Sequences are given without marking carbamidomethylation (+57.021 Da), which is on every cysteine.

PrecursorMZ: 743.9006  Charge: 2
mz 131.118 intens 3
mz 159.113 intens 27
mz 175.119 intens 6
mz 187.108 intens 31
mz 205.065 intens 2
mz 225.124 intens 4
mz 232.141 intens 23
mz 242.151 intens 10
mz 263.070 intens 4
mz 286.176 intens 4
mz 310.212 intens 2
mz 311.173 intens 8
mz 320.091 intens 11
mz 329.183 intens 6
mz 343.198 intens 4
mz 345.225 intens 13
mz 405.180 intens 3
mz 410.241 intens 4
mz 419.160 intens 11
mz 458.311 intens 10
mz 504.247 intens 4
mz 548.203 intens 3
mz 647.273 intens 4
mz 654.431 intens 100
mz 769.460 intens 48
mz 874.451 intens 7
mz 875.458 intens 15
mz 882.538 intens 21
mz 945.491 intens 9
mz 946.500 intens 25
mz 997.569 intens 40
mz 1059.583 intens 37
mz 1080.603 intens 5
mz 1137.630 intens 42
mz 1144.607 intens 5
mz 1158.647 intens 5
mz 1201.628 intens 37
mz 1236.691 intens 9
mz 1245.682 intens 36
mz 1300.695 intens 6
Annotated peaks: y6 (654.431) | y7 (769.460) | y11-CH4SO (1137.630) | y9 (997.569) | y11 (1201.628) | b2 (187.108) | a2 (159.113) | y2 (232.141) | y8 (882.538) | y3 (345.225) | GM(ox)D internal (320.091) | VGM(ox)D internal (419.160) | y4 (458.311) | y12-CH4SO (1236.691) | y12 (1300.695) | y1 (175.119) | y10 (1144.607) | y10-CH4SO (1080.603) | b3 (286.176) | b4 (343.198) | M(ox)D internal (263.070) | PVL internal (310.212) | GM(ox) internal (205.065)
Candidate: SVVGM(ox)DIDPVLIGR 0.99
PTMs: oxidation on M5; Molecular formula: C64H111N17O21S; Precursor error: +0.4 ppm; Matched intensity: 71%; Cleavages seen: 11 of 13; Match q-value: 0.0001; Measured neutral mass: 1485.787 Da

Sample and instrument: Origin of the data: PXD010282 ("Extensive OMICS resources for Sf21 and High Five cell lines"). The study covers Spodoptera frugiperda and Trichoplusia ni. Conditions of this sample: strain: High Five; material: cells; extract: tryptic peptides, high pH reversed-phase prefractionated; method: MaxQuant Andromeda peak list, HCD FTMS. The proteins had been digested by trypsin. Fragments with a clear isotope pattern were recalculated as singly charged ions.